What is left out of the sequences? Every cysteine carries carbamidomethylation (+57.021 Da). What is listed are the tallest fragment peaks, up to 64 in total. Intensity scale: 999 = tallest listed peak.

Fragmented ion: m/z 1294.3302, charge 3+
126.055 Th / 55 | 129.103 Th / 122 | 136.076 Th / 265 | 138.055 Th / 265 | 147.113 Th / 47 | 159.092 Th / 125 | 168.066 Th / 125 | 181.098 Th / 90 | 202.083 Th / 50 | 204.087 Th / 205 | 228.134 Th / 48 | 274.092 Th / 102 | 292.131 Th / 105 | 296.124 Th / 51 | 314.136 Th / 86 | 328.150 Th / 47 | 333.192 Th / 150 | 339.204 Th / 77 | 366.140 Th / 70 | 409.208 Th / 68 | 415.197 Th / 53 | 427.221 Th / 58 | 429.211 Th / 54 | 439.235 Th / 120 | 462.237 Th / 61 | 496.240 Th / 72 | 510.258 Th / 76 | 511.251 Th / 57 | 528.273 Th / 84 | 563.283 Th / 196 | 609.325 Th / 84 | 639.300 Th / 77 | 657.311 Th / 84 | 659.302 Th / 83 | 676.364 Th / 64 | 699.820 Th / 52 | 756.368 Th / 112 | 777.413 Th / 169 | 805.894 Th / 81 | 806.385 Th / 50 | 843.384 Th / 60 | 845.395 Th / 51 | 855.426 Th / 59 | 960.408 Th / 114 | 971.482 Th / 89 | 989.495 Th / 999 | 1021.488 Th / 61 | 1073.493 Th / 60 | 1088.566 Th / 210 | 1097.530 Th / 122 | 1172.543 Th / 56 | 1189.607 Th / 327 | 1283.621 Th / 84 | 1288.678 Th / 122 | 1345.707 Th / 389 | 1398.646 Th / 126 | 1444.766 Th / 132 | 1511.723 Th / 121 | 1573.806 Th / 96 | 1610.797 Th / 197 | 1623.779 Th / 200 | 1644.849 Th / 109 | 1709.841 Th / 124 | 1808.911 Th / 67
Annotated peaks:
147.113 y1
333.192 y2
462.237 y3
563.283 y4
676.364 y5
777.413 y6
989.495 y8
1088.566 y9
1189.607 y10
1288.678 y11
1345.707 y12
1444.766 y13
1573.806 y14
1644.849 y15
439.235 b3
1097.530 b8
1283.621 b9
1398.646 b10
699.820 b10^2
1511.723 b11
756.368 b11^2
1610.797 b12
805.894 b12^2
1709.841 b13
855.426 b13^2
1808.911 b14
129.103 y1-H2O
971.482 y8-H2O
202.083 internal-NS
228.134 internal-AGV
296.124 internal-PDT-H2O
314.136 internal-PDT
328.150 internal-PET
415.197 internal-IWD
427.221 internal-PDTI
657.311 internal-PDTITE
659.302 internal-PETW[Dioxidation]I
136.076 imm. Y
159.092 imm. W
Ranked matches: {"KYFPETW[Dioxidation]IWDLVVVNSAGVAEVGVTVPDTITEWK": 0.80, "none of these": 0.20}
Precursor neutral mass: 3879.969 Da

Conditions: The sample analysed here came from Homo sapiens. The sample: material: serum; clinical group: HLA-conferred type 1 diabetes risk. Peptides were generated by digestion with trypsin. The instrument was Q Exactive HF, and the fragmentation method was HCD.